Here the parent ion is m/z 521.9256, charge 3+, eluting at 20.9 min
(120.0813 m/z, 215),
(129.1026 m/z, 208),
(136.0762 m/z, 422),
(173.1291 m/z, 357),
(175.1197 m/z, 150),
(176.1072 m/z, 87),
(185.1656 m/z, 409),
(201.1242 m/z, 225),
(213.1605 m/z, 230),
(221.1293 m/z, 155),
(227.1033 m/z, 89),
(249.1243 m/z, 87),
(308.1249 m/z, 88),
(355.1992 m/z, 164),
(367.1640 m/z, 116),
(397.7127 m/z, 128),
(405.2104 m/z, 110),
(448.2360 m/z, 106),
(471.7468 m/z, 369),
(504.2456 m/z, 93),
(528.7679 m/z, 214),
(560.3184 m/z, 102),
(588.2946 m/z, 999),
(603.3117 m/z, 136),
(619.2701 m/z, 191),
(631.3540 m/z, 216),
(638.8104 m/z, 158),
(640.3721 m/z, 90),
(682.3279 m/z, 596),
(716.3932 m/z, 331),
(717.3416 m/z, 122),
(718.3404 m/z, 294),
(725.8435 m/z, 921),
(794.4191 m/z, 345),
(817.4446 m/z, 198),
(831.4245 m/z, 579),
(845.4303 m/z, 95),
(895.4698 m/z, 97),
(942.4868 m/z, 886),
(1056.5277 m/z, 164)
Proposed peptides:
1) ISSGYNPEKPMANR: 99%
Mods: none | Calculated mass: 1562.7511 Da | Mass error: +2.5 ppm | Share of listed intensity explained: 59% | Neutral mass: 1562.755 Da | Peptide ends: one end was not made by the enzyme | Residues whose order the peaks leave open: G4-Y5, P10-N13
Peak labels: 136.0762 imm Y, 173.1291 a2, 175.1197 y1, 201.1242 b2, 227.1033 int PE, 308.1249 int SGY, 355.1992 int PEK, 471.7468 y8^2+, 528.7679 y9^2+, 588.2946 y5, 638.8104 y11^2+, 682.3279 y12^2+, 716.3932 y6, 725.8435 y13^2+, 845.4303 y7, 942.4868 y8, 1056.5277 y9

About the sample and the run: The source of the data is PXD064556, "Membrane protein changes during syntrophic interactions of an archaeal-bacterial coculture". Organisms in this study: Nitratidesulfovibrio vulgaris str. Hildenborough and Methanococcus maripaludis S2. The sample: material: whole cells; medium: CCMA medium, anaerobic, 37 °C; time: stationary phase. The peptides result from digestion with trypsin. Spectra were recorded on Orbitrap Exploris 480 using HCD fragmentation.